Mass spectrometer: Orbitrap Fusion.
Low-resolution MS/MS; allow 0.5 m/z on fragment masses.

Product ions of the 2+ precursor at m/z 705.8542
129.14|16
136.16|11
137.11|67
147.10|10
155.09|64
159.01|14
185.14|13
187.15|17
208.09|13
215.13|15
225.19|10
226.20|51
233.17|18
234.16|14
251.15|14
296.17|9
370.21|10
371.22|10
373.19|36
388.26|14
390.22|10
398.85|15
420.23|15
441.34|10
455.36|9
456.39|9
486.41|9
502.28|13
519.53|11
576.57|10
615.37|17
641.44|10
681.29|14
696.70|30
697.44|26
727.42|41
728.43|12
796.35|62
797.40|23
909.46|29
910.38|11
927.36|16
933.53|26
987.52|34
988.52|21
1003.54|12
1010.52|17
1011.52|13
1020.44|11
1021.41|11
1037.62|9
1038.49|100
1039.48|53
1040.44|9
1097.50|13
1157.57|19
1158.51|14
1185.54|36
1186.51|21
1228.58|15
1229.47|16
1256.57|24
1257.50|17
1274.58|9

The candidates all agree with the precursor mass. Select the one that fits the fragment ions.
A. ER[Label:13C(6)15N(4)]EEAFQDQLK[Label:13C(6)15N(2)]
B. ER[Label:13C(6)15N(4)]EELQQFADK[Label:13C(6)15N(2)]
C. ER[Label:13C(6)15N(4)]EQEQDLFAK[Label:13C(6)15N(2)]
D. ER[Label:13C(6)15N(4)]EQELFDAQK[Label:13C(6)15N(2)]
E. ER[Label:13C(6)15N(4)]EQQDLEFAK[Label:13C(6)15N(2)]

E fits best. b and y ions that find a matching peak: 4 for A, 5 for B, 10 for C, 4 for D and 16 for E.

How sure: 99%
Peak identities:
- 137.11: y1-H2O
- 155.09: y1
- 208.09: y2-H2O
- 226.20: y2
- 296.17: b2
- 373.19: y3
- 398.85: b6++
- 455.36: b7++
- 502.28: y4
- 615.37: y5
- 641.44: y10++
- 681.29: b5
- 696.70: parent-H2O++
- 796.35: b6
- 797.40: b6 isotope
- 909.46: b7
- 910.38: b7 isotope
- 1010.52: a8
- 1020.44: b8-H2O
- 1021.41: b8-NH3
- 1038.49: b8
- 1039.48: b8 isotope
- 1097.50: y9-H2O
- 1157.57: a9
- 1185.54: b9
- 1186.51: b9 isotope
- 1228.58: a10
- 1256.57: b10
- 1257.50: b10 isotope